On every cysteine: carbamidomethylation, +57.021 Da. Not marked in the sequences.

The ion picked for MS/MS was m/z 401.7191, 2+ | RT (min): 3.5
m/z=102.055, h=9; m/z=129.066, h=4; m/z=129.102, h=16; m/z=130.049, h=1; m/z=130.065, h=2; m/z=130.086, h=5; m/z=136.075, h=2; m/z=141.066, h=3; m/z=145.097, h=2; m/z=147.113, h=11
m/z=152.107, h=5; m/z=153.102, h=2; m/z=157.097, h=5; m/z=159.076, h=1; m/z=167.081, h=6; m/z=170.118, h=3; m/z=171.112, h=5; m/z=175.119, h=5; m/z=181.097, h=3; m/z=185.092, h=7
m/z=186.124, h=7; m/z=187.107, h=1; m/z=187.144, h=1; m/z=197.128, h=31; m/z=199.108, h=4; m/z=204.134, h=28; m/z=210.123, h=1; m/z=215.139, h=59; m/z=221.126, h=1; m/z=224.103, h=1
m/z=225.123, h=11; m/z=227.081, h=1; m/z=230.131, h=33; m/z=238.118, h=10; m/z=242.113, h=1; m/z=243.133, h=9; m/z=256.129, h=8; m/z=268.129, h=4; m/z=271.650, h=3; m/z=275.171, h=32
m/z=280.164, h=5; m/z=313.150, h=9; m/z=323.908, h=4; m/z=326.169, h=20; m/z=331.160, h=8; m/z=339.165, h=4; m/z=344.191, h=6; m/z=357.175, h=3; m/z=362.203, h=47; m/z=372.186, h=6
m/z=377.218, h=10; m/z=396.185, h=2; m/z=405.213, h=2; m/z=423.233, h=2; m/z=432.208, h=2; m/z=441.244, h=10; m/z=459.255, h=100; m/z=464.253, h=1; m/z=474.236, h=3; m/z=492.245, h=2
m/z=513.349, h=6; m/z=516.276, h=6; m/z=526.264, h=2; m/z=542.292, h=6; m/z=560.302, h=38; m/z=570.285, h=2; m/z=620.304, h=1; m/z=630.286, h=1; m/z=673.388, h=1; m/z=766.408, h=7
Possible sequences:
  ELTPSQK	0.70
  ELPTSQK	0.05
Two adjacent residues could be the other way round.
Neutral mass: 801.424 Da
Annotated peaks, taking the likeliest candidate:
y4: 459.26
a2: 215.14
y3: 362.20
y5: 560.30
y4^2+: 230.13
y2: 275.17
b3-H2O: 326.17
y1-H2O: 129.10
b2-H2O: 225.12
y1: 147.11
y4-H2O: 441.24
b2: 243.13
int. PSQ: 313.15
a1: 102.06
int. PS: 185.09
y3-H2O: 344.19
y5-H2O: 542.29
int. PS-H2O: 167.08
y1-NH3: 130.09
int. TP-CO: 171.11
int. PS-CO: 157.10
int. TP: 199.11
y5-H2O^2+: 271.65
int. TP-H2O: 181.10
y6: 673.39
y4-H2O^2+: 221.13

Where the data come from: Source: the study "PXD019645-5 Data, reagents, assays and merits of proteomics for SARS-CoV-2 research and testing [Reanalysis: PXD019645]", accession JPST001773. Enzymatic digestion was performed using trypsin. Instrument of acquisition: Orbitrap Fusion Lumos.